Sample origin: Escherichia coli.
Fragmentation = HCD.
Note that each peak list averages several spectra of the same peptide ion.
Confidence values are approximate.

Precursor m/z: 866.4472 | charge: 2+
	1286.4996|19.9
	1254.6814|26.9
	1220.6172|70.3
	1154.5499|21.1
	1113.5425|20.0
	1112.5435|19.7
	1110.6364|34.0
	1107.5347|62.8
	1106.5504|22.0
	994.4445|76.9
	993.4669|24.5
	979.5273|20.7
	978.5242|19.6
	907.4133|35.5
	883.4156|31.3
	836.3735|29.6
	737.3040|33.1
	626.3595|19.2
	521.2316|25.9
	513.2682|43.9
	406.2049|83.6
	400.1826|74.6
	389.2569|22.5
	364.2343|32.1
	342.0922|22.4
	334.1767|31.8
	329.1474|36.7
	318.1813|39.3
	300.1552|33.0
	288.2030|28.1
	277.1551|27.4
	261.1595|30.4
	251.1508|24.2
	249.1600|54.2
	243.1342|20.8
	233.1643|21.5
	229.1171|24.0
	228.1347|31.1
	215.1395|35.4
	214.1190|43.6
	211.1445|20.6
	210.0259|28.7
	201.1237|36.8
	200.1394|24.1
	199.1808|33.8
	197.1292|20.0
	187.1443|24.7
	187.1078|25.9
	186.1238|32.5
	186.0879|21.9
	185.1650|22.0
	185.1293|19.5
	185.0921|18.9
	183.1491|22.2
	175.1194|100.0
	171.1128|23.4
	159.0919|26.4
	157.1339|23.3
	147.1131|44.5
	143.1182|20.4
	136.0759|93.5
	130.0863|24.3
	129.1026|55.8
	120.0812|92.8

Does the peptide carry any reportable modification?
No, there is none to report.

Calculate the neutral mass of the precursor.
With 1.00728 as the proton mass, (m/z − 1.00728) × 2 = 1730.880 Da.

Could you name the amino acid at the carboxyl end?
R = arginine.

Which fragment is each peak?
ion	m/z
y1+	175.1194
a2+	186.1238
b2+	214.1190
DAI internal	300.1552
b3+	329.1474
b4+	400.1826
y4+	406.2049
b5+	513.2682
b6+	626.3595
y10+	993.4669
y11+	1106.5504

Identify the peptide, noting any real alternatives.
NVDAIILSAVSENGSSR - 99%